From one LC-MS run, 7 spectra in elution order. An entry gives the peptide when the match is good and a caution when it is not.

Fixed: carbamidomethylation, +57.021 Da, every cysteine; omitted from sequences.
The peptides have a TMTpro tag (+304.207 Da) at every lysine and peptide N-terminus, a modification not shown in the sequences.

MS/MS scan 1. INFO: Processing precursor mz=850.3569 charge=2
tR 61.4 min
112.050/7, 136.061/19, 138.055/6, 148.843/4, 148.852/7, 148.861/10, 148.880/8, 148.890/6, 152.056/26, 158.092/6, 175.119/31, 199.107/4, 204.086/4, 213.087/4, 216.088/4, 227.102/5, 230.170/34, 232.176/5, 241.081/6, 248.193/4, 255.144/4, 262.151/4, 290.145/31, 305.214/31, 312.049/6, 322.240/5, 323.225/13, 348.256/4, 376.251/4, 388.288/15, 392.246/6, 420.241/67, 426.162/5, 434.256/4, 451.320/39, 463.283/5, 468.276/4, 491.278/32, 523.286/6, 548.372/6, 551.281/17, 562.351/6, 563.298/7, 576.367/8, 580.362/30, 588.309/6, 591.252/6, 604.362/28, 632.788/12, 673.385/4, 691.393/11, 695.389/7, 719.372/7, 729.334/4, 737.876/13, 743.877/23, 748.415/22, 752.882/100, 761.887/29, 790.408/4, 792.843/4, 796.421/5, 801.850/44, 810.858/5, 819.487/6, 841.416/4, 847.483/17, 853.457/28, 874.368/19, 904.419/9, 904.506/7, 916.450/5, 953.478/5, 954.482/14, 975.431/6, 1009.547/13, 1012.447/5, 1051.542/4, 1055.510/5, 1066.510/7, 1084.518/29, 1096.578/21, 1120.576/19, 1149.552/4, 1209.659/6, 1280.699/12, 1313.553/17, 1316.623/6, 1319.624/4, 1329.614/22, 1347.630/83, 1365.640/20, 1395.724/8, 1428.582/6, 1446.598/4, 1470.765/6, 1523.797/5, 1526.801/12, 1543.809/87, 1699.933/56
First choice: DMPAAGS[+79.9663]LGSS[+79.9663]SR (prob. 45%) / DMPAAGS[+79.9663]LGS[+79.9663]SSR (prob. 40%)
Positional isomers that this scan does not fully resolve.
Protein's organism: Mus musculus
Neutral mass: 1698.699 Da
Ions assigned (first sequence):
* 158.092 = y_1-NH3
* 175.119 = y_1
* 262.151 = y_2
* 305.214 = whole tag
* 392.246 = a_1
* 420.241 = b_1
* 523.286 = a_2
* 551.281 = b_2
* 588.309 = y_6-H3PO4
* 719.372 = b_4
* 790.408 = b_5
* 916.450 = b_7-H3PO4
Looks chimeric with: DAISGVGTDEK (2+), giving y_1 451.320, b_2 491.278, y_2 580.362, b_3 604.362, b_4 691.393, y_3 695.389, b_5 748.415, b_6 847.483, y_5 853.457, b_7 904.506, y_7 1009.547, y_8 1096.578, b_9 1120.576, y_9 1209.659, y_10 1280.699

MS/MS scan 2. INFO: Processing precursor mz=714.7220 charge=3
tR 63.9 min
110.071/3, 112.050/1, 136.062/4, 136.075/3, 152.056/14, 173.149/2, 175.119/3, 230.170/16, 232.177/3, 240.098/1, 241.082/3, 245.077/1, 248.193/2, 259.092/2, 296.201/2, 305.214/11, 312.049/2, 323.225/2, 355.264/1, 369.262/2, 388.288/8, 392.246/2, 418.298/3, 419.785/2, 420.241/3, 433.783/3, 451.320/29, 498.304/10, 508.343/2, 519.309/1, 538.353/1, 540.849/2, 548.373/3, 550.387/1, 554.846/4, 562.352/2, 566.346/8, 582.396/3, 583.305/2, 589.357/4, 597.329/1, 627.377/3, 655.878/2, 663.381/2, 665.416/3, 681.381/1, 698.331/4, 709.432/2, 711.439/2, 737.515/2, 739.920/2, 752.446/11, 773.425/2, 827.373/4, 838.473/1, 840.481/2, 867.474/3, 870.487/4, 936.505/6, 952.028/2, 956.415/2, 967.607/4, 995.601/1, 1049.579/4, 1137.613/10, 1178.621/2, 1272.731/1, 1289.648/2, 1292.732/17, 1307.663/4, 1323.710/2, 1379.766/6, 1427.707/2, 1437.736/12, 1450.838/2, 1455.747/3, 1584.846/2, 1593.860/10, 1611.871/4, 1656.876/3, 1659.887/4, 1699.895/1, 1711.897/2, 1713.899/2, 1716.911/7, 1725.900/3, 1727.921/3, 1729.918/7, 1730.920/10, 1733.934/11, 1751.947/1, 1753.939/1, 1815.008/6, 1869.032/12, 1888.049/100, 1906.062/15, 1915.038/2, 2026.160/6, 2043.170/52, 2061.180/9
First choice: KEELS[+79.9663]DSVDK (prob. 99%)
Modified residues: phosphorylation on S5
Precursor mass error: +0.1 ppm
Protein's organism: Mus musculus
Neutral mass: 2141.144 Da
Ions assigned:
* 305.214 = whole tag
* 369.262 = b_1²⁺
* 433.783 = b_2²⁺
* 451.320 = y_1
* 498.304 = b_3²⁺
* 554.846 = b_4²⁺
* 566.346 = y_2
* 589.357 = b_5-H3PO4²⁺
* 665.416 = y_3
* 737.515 = b_1
* 739.920 = b_8-H3PO4²⁺
* 752.446 = y_4
* 867.474 = y_5
* 967.607 = a_3
* 995.601 = b_3
* 1049.579 = y_7-H3PO4
* 1178.621 = y_8-H3PO4
* 1292.732 = b_6-H3PO4
* 1307.663 = y_9-H3PO4
* 1379.766 = b_7-H3PO4
* 1593.860 = b_9-H3PO4

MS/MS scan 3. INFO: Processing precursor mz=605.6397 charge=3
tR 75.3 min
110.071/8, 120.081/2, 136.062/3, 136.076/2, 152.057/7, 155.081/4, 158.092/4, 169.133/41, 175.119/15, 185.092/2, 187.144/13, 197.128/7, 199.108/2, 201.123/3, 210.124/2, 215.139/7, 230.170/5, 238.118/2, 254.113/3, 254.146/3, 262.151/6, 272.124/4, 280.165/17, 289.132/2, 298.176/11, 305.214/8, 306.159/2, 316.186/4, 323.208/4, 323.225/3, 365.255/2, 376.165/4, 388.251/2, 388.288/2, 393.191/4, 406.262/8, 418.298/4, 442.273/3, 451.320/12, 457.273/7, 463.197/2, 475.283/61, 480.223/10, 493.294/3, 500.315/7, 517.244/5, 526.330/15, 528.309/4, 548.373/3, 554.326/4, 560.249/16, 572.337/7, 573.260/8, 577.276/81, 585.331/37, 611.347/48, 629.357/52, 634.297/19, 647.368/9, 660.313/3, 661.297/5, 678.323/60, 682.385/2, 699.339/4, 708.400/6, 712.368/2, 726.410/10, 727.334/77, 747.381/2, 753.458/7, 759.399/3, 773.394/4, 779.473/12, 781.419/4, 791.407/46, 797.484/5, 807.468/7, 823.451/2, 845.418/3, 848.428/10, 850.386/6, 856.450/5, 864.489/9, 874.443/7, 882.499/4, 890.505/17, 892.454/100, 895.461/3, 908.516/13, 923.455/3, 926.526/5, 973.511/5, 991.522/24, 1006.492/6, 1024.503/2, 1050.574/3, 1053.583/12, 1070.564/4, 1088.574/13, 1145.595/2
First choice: TS[+79.9663]PGPVTITPSSMR (prob. 99%)
Modified residues: phosphorylation on S2
Precursor mass error: +0.2 ppm
Protein's organism: Mus musculus
Neutral mass: 1813.897 Da
Ions assigned:
* 155.081 = int(PG)
* 158.092 = y_1-NH3
* 169.133 = int(PV-CO)
* 175.119 = y_1
* 185.092 = int(PS)
* 187.144 = int(TI-CO)
* 197.128 = int(PV)
* 199.108 = int(TP)
* 201.123 = int(VT)
* 215.139 = int(TI)
* 254.113 = int(PSS-H2O)
* 272.124 = int(PSS)
* 280.165 = int(PVT-H2O)
* 289.132 = y_2-NH3
* 298.176 = int(PVT)
* 305.214 = whole tag
* 306.159 = y_2
* 316.186 = int(TIT)
* 376.165 = y_3-NH3
* 393.191 = y_3
* 406.262 = b_1
* 463.197 = y_4-NH3
* 475.283 = b_2-H3PO4
* 480.223 = y_4
* 560.249 = y_5-NH3
* 572.337 = b_3-H3PO4
* 573.260 = b_2
* 577.276 = y_5
* 629.357 = b_4-H3PO4
* 660.313 = y_6-H2O
* 661.297 = y_6-NH3
* 678.323 = y_6
* 699.339 = a_4
* 726.410 = b_5-H3PO4
* 727.334 = b_4
* 773.394 = y_7-H2O
* 791.407 = y_7
* 874.443 = y_8-H2O
* 892.454 = y_8
* 895.461 = a_6
* 923.455 = b_6
* 926.526 = b_7-H3PO4
* 973.511 = y_9-H2O
* 991.522 = y_9
* 1006.492 = b_7-H2O
* 1024.503 = b_7
* 1070.564 = y_10-H2O
* 1088.574 = y_10
* 1145.595 = y_11

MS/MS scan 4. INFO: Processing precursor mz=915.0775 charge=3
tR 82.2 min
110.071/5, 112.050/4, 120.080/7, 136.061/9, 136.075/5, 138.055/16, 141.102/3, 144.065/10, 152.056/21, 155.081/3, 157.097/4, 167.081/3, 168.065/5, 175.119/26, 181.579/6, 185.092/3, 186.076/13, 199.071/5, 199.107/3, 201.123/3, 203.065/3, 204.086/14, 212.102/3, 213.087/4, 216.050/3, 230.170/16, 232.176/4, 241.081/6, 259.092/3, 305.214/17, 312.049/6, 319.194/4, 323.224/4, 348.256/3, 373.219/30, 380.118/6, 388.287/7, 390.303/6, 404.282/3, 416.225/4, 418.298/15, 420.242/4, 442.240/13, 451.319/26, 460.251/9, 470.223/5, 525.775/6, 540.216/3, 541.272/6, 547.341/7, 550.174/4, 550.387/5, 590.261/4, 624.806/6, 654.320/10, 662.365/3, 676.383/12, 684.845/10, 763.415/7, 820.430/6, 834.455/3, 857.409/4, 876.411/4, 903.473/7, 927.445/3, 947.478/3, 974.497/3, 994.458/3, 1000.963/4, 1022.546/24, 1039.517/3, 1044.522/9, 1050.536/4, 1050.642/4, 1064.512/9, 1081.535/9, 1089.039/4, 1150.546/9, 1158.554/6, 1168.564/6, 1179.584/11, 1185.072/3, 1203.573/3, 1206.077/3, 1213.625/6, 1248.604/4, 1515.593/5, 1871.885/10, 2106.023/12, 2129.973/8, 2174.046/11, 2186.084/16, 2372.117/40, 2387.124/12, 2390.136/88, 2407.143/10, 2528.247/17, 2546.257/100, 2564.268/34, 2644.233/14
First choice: LEESAS[+79.9663]FESLSPSSRPDS[+79.9663]PTR (prob. 98%)
Modified residues: phosphorylation on S6 and phosphorylation on S18
Precursor mass error: -0.2 ppm
Protein's organism: Mus musculus
Neutral mass: 2742.211 Da
Ions assigned:
* 120.080 = Imm-F
* 175.119 = y_1
* 305.214 = whole tag
* 373.219 = y_3
* 390.303 = a_1
* 418.298 = b_1
* 442.240 = y_4-H3PO4
* 540.216 = y_4
* 541.272 = y_10-H3PO4²⁺
* 547.341 = b_2
* 590.261 = y_10²⁺
* 654.320 = y_6-H3PO4
* 676.383 = b_3
* 684.845 = y_13-H3PO4²⁺
* 763.415 = b_4
* 834.455 = b_5
* 903.473 = b_6-H3PO4
* 947.478 = b_15-H3PO4²⁺
* 1050.536 = b_7-H3PO4
* 1081.535 = y_10-H3PO4
* 1168.564 = y_11-H3PO4
* 1179.584 = b_8-H3PO4
* 2106.023 = b_17-H3PO4

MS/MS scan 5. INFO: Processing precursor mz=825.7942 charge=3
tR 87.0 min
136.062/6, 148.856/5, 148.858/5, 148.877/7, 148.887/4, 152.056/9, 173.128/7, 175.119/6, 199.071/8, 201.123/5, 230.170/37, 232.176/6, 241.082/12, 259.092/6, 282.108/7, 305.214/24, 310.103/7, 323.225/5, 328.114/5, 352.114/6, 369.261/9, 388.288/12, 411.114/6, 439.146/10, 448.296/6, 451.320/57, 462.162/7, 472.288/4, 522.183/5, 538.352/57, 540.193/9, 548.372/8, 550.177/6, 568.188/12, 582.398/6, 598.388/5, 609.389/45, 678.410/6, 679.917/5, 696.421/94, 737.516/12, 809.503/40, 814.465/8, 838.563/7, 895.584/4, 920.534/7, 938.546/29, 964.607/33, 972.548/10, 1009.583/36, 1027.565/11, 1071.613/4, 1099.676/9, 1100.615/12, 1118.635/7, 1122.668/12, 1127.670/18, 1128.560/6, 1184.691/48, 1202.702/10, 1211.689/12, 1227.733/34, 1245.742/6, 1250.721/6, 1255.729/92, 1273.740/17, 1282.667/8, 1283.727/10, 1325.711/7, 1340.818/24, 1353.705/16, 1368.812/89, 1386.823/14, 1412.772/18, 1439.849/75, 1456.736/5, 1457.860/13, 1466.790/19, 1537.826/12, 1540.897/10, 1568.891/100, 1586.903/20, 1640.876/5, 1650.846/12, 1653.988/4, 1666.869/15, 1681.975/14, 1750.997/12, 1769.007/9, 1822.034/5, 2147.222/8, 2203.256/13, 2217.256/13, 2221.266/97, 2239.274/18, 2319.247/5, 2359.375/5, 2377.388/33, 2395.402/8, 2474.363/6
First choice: KTGS[+79.9663]YGALAEISASK (prob. 99%)
Modified residues: phosphorylation on S4
Precursor mass error: +0.2 ppm
Protein's organism: Mus musculus
Neutral mass: 2474.361 Da
Ions assigned:
* 173.128 = int(IS-CO)
* 201.123 = int(IS)
* 305.214 = whole tag
* 369.261 = b_1²⁺
* 448.296 = b_3²⁺
* 451.320 = y_1
* 538.352 = y_2
* 609.389 = y_3
* 678.410 = y_4-H2O
* 696.421 = y_4
* 737.516 = b_1
* 809.503 = y_5
* 838.563 = b_2
* 895.584 = b_3
* 920.534 = y_6-H2O
* 938.546 = y_6
* 964.607 = b_4-H3PO4
* 1009.583 = y_7
* 1122.668 = y_8
* 1127.670 = b_5-H3PO4
* 1184.691 = b_6-H3PO4
* 1250.721 = y_10
* 1255.729 = b_7-H3PO4
* 1282.667 = b_6
* 1325.711 = a_7
* 1353.705 = b_7
* 1368.812 = b_8-H3PO4
* 1439.849 = b_9-H3PO4
* 1466.790 = b_8
* 1537.826 = b_9
* 1568.891 = b_10-H3PO4
* 1640.876 = y_14-H3PO4
* 1666.869 = b_10
* 1681.975 = b_11-H3PO4
* 1769.007 = b_12-H3PO4

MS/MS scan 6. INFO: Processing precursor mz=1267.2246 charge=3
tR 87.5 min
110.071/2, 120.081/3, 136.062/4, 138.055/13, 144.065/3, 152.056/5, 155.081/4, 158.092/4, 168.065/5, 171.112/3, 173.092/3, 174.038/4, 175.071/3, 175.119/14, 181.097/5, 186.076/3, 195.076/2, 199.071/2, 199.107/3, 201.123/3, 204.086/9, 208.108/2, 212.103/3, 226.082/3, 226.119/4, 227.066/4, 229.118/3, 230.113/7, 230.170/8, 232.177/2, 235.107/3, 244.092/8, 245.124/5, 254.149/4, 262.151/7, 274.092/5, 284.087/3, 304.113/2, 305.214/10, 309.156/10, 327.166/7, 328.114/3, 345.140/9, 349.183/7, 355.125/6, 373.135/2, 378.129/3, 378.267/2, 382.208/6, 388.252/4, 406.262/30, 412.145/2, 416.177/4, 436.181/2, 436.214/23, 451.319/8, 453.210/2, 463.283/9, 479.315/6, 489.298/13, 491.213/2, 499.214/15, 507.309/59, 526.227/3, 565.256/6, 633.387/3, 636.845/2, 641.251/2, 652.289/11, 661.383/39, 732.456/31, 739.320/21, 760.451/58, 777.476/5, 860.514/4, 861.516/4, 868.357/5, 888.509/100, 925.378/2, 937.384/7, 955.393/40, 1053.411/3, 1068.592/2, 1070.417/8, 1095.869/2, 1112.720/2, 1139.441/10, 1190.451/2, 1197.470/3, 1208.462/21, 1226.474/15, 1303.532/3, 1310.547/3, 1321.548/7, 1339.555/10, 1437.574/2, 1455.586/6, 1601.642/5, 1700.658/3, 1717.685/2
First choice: TTPGVQPTQGDAATQDLDFDLSS[+79.9663]DSESSESSSR (prob. 85%) / TTPGVQPTQGDAATQDLDFDLS[+79.9663]SDSESSESSSR (prob. 15%)
Positional isomers that this scan does not fully resolve.
Modified residues: phosphorylation on S23
Precursor mass error: -0.9 ppm
Protein's organism: Mus musculus
Neutral mass: 3798.652 Da
Ions assigned (first sequence):
* 120.081 = Imm-F
* 155.081 = int(PG)
* 158.092 = y_1-NH3
* 171.112 = int(TP-CO)
* 173.092 = int(AT)
* 175.071 = int(SS)
* 175.119 = y_1
* 181.097 = int(TP-H2O)
* 199.107 = int(TP)
* 201.123 = int(LS)
* 212.103 = int(TQ-H2O)
* 226.119 = int(QP)
* 229.118 = int(DL)
* 230.113 = int(TQ)
* 244.092 = int(QD)
* 245.124 = y_2-NH3
* 254.149 = int(PGV)
* 262.151 = y_2
* 304.113 = int(SES)
* 305.214 = whole tag
* 309.156 = int(QPT-H2O)
* 327.166 = int(QPT)
* 345.140 = int(TQD)
* 349.183 = y_3
* 378.129 = int(DFD)
* 378.267 = a_1
* 382.208 = int(PGVQ)
* 406.262 = b_1
* 416.177 = int(ATQD)
* 436.214 = y_4
* 479.315 = a_2
* 489.298 = b_2-H2O
* 491.213 = int(DLDF)
* 499.214 = int(PTQGD)
* 507.309 = b_2
* 565.256 = y_5
* 633.387 = a_4
* 652.289 = y_6
* 661.383 = b_4
* 732.456 = a_5
* 739.320 = y_7
* 760.451 = b_5
* 860.514 = a_6
* 861.516 = a_6 M+1
* 868.357 = y_8
* 888.509 = b_6
* 937.384 = y_9-H2O
* 955.393 = y_9
* 1068.592 = b_8-H2O
* 1070.417 = y_10
* 1139.441 = y_11-H3PO4
* 1226.474 = y_12-H3PO4
* 1339.555 = y_13-H3PO4
* 1601.642 = y_15-H3PO4

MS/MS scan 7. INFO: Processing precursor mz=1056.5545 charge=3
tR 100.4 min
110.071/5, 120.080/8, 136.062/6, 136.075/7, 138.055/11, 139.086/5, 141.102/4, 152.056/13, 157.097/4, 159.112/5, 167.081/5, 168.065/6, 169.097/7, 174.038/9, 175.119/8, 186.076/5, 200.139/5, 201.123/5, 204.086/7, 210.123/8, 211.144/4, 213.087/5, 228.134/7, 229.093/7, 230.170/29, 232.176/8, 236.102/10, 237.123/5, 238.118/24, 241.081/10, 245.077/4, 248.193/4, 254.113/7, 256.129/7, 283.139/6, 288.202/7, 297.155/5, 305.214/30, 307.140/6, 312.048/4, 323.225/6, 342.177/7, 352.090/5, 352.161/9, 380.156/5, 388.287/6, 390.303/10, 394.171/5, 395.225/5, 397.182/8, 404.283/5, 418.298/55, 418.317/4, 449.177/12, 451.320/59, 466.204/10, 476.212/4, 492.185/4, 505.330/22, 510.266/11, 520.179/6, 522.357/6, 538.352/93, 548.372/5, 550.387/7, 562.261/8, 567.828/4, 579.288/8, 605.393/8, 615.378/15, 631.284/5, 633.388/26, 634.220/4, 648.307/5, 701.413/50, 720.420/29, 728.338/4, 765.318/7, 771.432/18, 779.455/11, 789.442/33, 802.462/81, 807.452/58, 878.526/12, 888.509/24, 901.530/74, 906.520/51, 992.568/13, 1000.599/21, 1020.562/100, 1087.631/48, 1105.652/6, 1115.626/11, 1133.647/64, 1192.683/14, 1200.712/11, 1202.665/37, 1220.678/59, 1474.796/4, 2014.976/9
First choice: LSQSSVNLSPSS[+79.9663]PANNLSVVTYSK (prob. 85%) / LSQSSVNLSPS[+79.9663]SPANNLSVVTYSK (prob. 15%)
Positional isomers that this scan does not fully resolve.
Modified residues: phosphorylation on S12
Precursor mass error: +0.3 ppm
Protein's organism: Mus musculus
Neutral mass: 3166.642 Da
Ions assigned (first sequence):
* 136.075 = Imm-Y
* 141.102 = int(PA-CO)
* 169.097 = int(PA)
* 200.139 = int(NL-CO)
* 201.123 = int(LS)
* 228.134 = int(NL)
* 229.093 = int(NN)
* 283.139 = int(PAN)
* 305.214 = whole tag
* 342.177 = int(NNL)
* 352.090 = int(PSS[+79.9663])
* 390.303 = a_1
* 397.182 = int(PANN)
* 418.298 = b_1
* 451.320 = y_1
* 505.330 = b_2
* 510.266 = int(PANNL)
* 520.179 = int(PSS[+79.9663]PA)
* 538.352 = y_2
* 605.393 = a_3
* 615.378 = b_3-H2O
* 633.388 = b_3
* 634.220 = int(PSS[+79.9663]PAN)
* 701.413 = y_3
* 720.420 = b_4
* 779.455 = a_5
* 789.442 = b_5-H2O
* 802.462 = y_4
* 807.452 = b_5
* 878.526 = a_6
* 888.509 = b_6-H2O
* 901.530 = y_5
* 906.520 = b_6
* 992.568 = a_7
* 1000.599 = y_6
* 1020.562 = b_7
* 1087.631 = y_7
* 1105.652 = a_8
* 1115.626 = b_8-H2O
* 1133.647 = b_8
* 1192.683 = a_9
* 1200.712 = y_8
* 1202.665 = b_9-H2O
* 1220.678 = b_9

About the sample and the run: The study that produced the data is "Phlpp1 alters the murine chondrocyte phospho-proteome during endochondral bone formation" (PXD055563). Taxonomy: Mus musculus. Sample conditions: material: chondrocytes; extract: phosphopeptide enriched (Fe-NTA); fraction: 07. The protease used was trypsin. Acquisition instrument: Orbitrap Fusion Lumos.